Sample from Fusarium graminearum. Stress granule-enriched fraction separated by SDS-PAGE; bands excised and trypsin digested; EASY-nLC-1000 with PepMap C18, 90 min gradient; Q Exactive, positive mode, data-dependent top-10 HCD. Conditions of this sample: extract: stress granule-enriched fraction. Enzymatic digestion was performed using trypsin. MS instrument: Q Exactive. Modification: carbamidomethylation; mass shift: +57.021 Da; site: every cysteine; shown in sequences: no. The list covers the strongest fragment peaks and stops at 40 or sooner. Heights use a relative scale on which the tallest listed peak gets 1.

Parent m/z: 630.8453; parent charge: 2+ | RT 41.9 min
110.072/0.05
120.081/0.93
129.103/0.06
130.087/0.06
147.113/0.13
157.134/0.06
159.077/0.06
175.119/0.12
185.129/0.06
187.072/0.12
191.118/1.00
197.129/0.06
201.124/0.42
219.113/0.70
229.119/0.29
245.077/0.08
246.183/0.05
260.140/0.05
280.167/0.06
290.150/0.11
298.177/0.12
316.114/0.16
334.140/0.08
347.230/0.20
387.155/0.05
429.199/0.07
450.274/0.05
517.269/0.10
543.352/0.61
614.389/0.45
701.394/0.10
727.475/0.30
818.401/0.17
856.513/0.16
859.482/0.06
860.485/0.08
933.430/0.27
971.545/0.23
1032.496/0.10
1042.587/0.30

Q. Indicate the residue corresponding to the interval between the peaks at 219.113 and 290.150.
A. The residue matching the gap of 71.037 is alanine (A), residue mass 71.037.

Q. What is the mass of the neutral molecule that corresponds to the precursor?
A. 1259.676 Da [(m/z − 1.00728) × 2].

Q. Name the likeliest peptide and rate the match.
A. AFADEIAPVTVK (99%)

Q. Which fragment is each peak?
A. a2 (191.118) | immonium F (120.081) | b2 (219.113) | y5 (543.352) | y6 (614.389) | internal VT (201.124) | y7 (727.475) | y10 (1042.587) | y9 (971.545) | y3 (347.230) | y8 (856.513) | internal ADE (316.114) | y1 (147.113) | internal PVT (298.177) | internal AD (187.072) | b3 (290.150) | internal DE (245.077) | internal FAD (334.140) | internal ADEI (429.199) | internal AD-CO (159.077) | internal PVT-H2O (280.167) | y1-NH3 (130.087) | y1-H2O (129.103) | internal PV (197.129) | internal IA-CO (157.134) | internal IA (185.129) | y2 (246.183)